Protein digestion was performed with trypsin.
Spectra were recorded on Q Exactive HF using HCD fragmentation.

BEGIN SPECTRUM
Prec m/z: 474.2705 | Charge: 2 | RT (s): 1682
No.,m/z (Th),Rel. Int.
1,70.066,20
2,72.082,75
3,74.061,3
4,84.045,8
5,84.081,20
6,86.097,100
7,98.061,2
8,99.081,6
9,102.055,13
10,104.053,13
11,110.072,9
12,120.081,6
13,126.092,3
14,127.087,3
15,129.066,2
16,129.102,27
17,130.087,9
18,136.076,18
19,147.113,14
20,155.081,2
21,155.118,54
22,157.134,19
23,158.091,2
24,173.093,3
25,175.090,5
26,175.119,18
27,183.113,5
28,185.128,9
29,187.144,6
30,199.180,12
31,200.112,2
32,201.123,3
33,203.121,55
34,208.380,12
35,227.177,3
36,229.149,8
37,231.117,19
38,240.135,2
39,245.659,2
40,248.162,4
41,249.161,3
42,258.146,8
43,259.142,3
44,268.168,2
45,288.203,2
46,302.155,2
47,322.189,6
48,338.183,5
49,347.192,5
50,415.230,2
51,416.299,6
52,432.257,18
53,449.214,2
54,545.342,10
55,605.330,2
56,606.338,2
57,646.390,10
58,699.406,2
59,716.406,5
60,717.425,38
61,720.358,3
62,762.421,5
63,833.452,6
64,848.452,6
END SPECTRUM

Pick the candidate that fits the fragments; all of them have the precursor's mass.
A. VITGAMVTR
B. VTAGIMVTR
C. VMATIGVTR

It is C, VMATIGVTR.

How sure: firm, 99%
Interpreted peaks: 175.119 y1, 432.257 y4, 545.342 y5, 646.390 y6, 717.425 y7, 231.117 b2, 302.155 b3, 158.091 y1-NH3, 259.142 y2-NH3, 415.230 y4-NH3, 203.121 a2, 155.081 internal AT-H2O, 173.093 internal AT, 183.113 internal VT-H2O, 201.123 internal VT, 240.135 internal GVT-H2O, 258.146 internal GVT, 72.082 immonium V, 74.061 immonium T, 86.097 immonium L/I, 104.053 immonium M